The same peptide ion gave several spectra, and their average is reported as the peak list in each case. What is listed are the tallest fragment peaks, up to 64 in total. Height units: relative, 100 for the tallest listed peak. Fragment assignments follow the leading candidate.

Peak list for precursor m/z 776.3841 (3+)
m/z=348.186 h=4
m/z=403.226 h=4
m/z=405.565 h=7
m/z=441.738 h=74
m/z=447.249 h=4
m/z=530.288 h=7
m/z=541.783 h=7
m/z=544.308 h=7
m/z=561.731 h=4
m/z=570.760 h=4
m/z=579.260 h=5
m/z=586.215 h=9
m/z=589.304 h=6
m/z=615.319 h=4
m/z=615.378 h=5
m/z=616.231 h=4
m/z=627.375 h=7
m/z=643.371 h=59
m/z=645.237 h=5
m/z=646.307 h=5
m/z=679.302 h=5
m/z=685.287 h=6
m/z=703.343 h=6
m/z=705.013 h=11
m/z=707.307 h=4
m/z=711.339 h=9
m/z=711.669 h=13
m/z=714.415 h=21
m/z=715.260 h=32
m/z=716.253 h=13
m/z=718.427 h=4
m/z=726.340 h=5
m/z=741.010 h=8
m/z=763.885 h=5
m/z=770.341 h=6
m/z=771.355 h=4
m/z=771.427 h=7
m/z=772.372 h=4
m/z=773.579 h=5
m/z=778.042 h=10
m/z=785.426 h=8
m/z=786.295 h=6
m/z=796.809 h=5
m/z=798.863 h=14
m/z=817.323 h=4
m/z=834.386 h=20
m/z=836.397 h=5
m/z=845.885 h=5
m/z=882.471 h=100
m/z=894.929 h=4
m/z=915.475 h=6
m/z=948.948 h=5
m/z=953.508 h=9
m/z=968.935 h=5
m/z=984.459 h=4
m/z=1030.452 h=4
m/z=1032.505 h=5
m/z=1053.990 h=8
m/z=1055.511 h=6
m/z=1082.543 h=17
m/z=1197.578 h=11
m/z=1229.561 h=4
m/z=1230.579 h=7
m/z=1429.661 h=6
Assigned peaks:
403.226 y(3)
589.304 y(4)
785.426 y(6)
882.471 y(7)
441.738 y(7)²⁺
953.508 y(8)
1082.543 y(9)
541.783 y(9)²⁺
1197.578 y(10)
544.308 b(5)
643.371 b(6)
714.415 b(7)
771.427 b(8)
770.341 y(13)-NH3²⁺
798.863 y(14)-NH3²⁺
834.386 y(15)-NH3²⁺
1055.511 y(19)-NH3²⁺
615.378 a(6)
Plausible peptides:
* LSPVFVAGPN[+0.9840]M[+15.9949]DEAPPVWIDR - 0.99
Mods: deamidation on N10 and oxidation on M11
Elemental formula: C106H159N25O32S
Intensity explained: 56%
Bond coverage: 11 of 20

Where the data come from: Derived from Zea mays. The method of fragmentation was CID.